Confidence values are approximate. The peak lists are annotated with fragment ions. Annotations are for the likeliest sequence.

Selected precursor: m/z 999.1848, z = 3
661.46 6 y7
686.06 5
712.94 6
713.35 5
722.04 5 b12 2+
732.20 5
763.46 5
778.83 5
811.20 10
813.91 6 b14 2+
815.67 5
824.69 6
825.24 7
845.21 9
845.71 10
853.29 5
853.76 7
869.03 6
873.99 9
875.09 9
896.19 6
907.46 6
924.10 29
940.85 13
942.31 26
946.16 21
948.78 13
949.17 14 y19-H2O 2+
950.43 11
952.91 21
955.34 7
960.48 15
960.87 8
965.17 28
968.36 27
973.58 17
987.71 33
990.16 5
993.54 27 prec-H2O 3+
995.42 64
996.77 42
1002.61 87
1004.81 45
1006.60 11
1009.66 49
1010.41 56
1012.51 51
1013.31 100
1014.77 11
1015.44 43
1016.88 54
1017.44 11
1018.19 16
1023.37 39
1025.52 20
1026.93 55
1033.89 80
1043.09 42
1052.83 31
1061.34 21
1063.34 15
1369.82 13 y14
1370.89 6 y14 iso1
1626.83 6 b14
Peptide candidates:
* KLEEHVESEMETIAPNLSAILGTTVGAR, probability 60%
* something unlisted, probability 40%

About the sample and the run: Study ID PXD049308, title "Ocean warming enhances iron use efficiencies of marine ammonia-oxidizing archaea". Sample source (organism): Nitrosopumilus maritimus SCM1. Sample details: strain: SCM1; material: whole cells; medium: trace metal clean medium with 1 mM ammonia. The protease used was trypsin. Which instrument? Orbitrap Fusion. Fragment m/z values are accurate only to about 0.5.